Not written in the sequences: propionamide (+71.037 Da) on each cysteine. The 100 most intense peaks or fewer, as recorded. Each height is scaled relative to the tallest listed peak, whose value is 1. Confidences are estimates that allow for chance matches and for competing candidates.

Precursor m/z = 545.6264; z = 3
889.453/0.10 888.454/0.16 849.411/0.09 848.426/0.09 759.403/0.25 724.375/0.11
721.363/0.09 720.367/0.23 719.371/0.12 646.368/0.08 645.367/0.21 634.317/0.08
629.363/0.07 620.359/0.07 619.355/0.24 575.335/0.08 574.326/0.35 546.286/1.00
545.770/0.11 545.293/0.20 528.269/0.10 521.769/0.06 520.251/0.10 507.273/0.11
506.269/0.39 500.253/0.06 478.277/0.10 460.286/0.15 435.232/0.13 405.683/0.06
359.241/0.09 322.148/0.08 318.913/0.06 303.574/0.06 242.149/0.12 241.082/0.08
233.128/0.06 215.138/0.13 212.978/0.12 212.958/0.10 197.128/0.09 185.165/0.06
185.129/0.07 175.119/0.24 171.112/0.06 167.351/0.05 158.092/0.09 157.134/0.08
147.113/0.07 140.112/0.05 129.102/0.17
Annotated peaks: 175.12 y1 +R, 359.24 y3 +LA, 460.29 y4 +T, 574.33 y5 +N, 645.37 y6 +A, 759.40 y7 +N, 888.45 y8 +E, 322.15 b3 +PSH, 435.23 b4 +L, 506.27 b5 +A, 619.36 b6 +I, 158.09 y1-NH3, 500.25 y9-NH3 2+, 478.28 a5, 157.13 internal LA-CO, 185.13 internal LA, 197.13 internal TL-H2O, 215.14 internal TL, 242.15 internal IQ, 507.27 b5 13C, 620.36 b6 13C, 646.37 y6 13C, 889.45 y8 13C
Possible peptides:
1) PSHLAIQENANTLAR [99%]
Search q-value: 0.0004; From protein: Fructose-bisphosphate aldolase B (ALDOB, Q3T0S5); Protein's organism: Bos taurus; Observed mass: 1633.857 Da; Termini: one end was not made by the enzyme; Residues the ladder does not order: P1-H3, L13-A14

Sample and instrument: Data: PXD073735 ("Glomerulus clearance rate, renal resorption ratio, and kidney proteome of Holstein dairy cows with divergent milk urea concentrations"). Species: Bos taurus. Experimental condition: strain: German Holstein; material: kidney cortex and medulla; medium: total mixed ration, 15% crude protein. Digest: trypsin. Run on Q Exactive HF.